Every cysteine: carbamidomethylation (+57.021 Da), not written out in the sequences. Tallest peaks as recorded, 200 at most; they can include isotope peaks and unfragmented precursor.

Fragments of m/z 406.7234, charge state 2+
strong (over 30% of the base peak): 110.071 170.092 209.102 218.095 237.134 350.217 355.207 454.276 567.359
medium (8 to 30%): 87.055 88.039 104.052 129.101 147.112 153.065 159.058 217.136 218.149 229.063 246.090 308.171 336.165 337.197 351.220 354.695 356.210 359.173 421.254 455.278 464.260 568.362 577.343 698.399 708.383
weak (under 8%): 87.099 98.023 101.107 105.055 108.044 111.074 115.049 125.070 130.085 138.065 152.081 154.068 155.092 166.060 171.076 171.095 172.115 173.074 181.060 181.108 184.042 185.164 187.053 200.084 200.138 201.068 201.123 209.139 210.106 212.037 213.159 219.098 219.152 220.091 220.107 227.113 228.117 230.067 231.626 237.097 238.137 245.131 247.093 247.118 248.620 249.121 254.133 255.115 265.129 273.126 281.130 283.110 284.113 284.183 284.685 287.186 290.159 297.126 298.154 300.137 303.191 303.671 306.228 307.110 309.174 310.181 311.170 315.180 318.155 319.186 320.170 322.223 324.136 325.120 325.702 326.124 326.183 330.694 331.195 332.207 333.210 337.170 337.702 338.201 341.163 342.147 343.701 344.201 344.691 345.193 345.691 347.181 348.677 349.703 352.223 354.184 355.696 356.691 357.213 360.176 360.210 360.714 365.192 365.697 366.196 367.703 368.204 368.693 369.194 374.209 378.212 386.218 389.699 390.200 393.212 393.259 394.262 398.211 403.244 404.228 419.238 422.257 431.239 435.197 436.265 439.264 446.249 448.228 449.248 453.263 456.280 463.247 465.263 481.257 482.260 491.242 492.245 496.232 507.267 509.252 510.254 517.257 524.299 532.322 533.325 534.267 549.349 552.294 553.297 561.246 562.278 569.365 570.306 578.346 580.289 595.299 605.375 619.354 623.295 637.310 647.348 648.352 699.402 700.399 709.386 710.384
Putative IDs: {"NMLVHAK": 0.99}
Theoretical neutral mass: 811.4374 Da; Precursor mass error: -6.4 ppm; Backbone bonds with an ion: 6 of 6; From protein: Phosphoribosylamine--glycine ligase (purD, A5FL49); Position in protein: 174-180; Protein's organism: Flavobacterium johnsoniae; Residues the ladder does not order: none
Fragment ions:
y1	147.112
y2	218.149
y3	355.207
y4	454.276
y5	567.359
y5++	284.183
y6	698.399
y6++	349.703
b2	246.090
b3	359.173
b5	595.299
b5++	298.154
y1-H2O	129.101
y1-NH3	130.085
y2-H2O	200.138
y2-NH3	201.123
y3-H2O	337.197
y4-H2O	436.265
b2-NH3	229.063
b3-H2O	341.163
b3-NH3	342.147
a1	87.055
a2	218.095
precursor-NH3++	398.211
internal HA-CO	181.108
internal LV-CO	185.164
internal HA	209.102
internal VH-CO	209.139
internal LV	213.159
internal ML-CO	217.136
internal VH	237.134
internal ML	245.131
internal VHA	308.171
internal MLV	344.201
internal LVH	350.217
internal LVHA	421.254
internal MLVH	481.257
imm(K)	101.107
imm(M)	104.052
imm(H)	110.071
imm(M) 13C	105.055
imm(H) 13C	111.074
internal HA 13C	210.106
a2 13C	219.098
y2 13C	219.152
b2-NH3 13C	230.067
internal VH 13C	238.137
b2 13C	247.093
y5++ 13C	284.685
internal VHA 13C	309.174
y3-H2O 13C	338.201
internal LVH 13C	351.220
internal LVH 13C2	352.223
y3 13C	356.210
y3 13C2	357.213
b3 13C	360.176
internal LVHA 13C	422.257
y4 13C	455.278
y4 13C2	456.280
internal MLVH 13C	482.260
y5 13C	568.362
y5 13C2	569.365
y6 13C	699.402
y6 13C2	700.399

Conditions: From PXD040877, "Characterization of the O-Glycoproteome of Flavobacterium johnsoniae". Species sampled: Flavobacterium johnsoniae UW101. Sample details: strain: UW101; material: soluble fraction; extract: SDS-PAGE gel bands, trypsin digest. Proteolytic enzyme: trypsin. Which instrument? Orbitrap Fusion Lumos.